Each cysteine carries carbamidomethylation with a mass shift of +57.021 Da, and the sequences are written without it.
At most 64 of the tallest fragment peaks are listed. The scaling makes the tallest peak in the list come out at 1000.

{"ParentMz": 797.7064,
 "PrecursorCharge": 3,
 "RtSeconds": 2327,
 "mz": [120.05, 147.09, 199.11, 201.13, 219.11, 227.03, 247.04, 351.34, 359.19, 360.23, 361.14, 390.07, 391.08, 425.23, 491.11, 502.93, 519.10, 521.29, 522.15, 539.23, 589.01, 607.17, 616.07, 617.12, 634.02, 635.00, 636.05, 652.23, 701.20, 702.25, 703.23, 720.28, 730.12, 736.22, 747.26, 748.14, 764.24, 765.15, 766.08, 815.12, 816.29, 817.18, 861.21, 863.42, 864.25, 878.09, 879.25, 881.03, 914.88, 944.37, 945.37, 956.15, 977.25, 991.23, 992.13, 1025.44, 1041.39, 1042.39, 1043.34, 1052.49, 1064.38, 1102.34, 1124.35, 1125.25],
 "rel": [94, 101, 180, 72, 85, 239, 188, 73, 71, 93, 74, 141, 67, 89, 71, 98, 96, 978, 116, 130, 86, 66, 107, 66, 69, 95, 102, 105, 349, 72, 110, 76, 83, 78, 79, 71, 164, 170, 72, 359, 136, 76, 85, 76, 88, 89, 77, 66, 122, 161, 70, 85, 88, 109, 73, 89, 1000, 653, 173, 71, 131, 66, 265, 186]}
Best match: VFIMDNCEDLIPEYLNFMK, firm, 99%
Molecular formula: C108H163N23O32S3 | Monoisotopic mass: 2390.0997 Da | Intensity explained: 50% | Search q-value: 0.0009 | Species: Drosophila melanogaster | Observed mass: 2390.097 Da
Peak identities: 147.09 (y1), 425.23 (y3), 539.23 (y4), 652.23 (y5), 944.37 (y7), 1041.39 (y8), 521.29 (y8++), 247.04 (b2), 360.23 (b3), 491.11 (b4), 720.28 (b6), 1124.35 (b9), 747.26 (y12-H2O++), 703.23 (b6-NH3), 991.23 (b8-H2O), 219.11 (a2), 120.05 (immonium F), 945.37 (y7 M+1), 992.13 (b8-H2O M+1), 1042.39 (y8 M+1), 1125.25 (b9 M+1)

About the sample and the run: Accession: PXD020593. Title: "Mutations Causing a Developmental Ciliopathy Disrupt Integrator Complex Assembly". Species in the dataset: Drosophila melanogaster and Homo sapiens. Sample details: strain: S2. Proteolysis: trypsin. Spectrometer: Orbitrap Fusion. Fragment tolerance: 0.5 m/z.